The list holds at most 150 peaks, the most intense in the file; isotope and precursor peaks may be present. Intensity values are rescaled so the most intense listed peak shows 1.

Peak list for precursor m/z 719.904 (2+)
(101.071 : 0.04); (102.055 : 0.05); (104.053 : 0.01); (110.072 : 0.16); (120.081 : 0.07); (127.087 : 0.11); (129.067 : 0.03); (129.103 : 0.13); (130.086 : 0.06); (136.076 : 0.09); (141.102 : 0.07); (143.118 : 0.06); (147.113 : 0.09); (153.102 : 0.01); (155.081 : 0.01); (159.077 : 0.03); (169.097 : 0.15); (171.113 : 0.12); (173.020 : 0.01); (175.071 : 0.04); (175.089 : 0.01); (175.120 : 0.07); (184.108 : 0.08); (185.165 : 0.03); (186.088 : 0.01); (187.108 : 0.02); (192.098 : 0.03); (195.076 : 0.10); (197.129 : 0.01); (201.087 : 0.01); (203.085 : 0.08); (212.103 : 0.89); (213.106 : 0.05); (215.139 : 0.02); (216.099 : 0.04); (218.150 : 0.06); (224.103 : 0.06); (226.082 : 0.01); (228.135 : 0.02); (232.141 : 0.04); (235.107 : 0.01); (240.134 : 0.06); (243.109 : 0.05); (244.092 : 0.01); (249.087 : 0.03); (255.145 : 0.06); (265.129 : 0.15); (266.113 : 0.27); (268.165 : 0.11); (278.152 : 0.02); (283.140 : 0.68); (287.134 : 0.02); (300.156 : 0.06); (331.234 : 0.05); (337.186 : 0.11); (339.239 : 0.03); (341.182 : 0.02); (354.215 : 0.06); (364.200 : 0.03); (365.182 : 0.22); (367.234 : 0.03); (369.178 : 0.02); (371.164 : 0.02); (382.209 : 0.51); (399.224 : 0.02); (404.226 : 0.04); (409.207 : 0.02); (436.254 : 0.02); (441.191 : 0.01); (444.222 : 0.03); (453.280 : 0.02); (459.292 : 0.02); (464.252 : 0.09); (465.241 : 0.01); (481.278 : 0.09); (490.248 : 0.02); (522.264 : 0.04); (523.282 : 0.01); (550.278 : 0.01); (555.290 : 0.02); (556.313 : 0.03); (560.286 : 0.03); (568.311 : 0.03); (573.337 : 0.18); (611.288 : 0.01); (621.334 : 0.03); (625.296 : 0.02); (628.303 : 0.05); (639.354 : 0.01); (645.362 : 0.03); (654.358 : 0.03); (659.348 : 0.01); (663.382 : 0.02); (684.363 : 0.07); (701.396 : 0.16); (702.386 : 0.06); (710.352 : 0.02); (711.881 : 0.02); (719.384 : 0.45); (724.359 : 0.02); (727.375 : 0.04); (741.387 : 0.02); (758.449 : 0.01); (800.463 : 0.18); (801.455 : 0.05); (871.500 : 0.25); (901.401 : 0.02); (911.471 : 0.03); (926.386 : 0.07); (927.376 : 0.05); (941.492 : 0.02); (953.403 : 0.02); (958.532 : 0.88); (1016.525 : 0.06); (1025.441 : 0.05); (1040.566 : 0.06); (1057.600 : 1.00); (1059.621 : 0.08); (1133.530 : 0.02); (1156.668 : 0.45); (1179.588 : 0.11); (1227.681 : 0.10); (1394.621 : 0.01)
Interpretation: NPAVVSAVQNQLAK
Probability correct: 0.99
Not ruled out: none
Modified residues: none; Molecular formula: C62H107N19O20; Theoretical neutral mass: 1437.7940 Da; Explained intensity: 70%; Backbone bonds with an ion: 12 of 13; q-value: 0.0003; Source protein: Putrescine aminotransferase (ygjG, A0A7H8UCS6); Organism: Enterobacter cloacae; Stretches of unproven order: N1-P2
Peak assignments: 101.071 [imm Q], 129.103 [y(1)-H2O], 130.086 [y(1)-NH3], 141.102 [internal PA-CO], 143.118 [internal AV-CO], 147.113 [y(1)], 159.077 [internal SA], 169.097 [internal PA], 171.113 [internal AV], 184.108 [a(2)], 187.108 [internal VS], 195.076 [b(2)-NH3], 212.103 [b(2)], 213.106 [b(2) isotope], 218.150 [y(2)], 228.135 [internal VQ], 243.109 [internal QN], 255.145 [a(3)], 265.129 [b(3)-H2O], 266.113 [b(3)-NH3], 268.165 [internal PAV], 283.140 [b(3)], 331.234 [y(3)], 354.215 [a(4)], 364.200 [b(4)-H2O], 365.182 [b(4)-NH3], 367.234 [internal PAVV], 382.209 [b(4)], 436.254 [y(8)++], 453.280 [a(5)], 459.292 [y(4)], 464.252 [b(5)-NH3], 481.278 [b(5)], 556.313 [y(5)-NH3], 568.311 [b(6)], 573.337 [y(5)], 621.334 [b(7)-H2O], 684.363 [y(6)-NH3], 701.396 [y(6)], 800.463 [y(7)], 871.500 [y(8)], 958.532 [y(9)], 1040.566 [y(10)-NH3], 1057.600 [y(10)], 1156.668 [y(11)]

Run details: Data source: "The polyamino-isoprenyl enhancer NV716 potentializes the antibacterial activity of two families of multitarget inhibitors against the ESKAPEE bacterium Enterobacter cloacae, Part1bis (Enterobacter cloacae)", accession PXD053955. The sample originates from Enterobacter cloacae. The sample: strain: ATCC 23355; material: cell lysate; extract: streptavidin enrichment of click-labelled proteins. The protease here was trypsin. Instrument of acquisition: Q Exactive Plus. Multiply charged fragments may be listed at their singly charged m/z, since the data were charge-deconvoluted.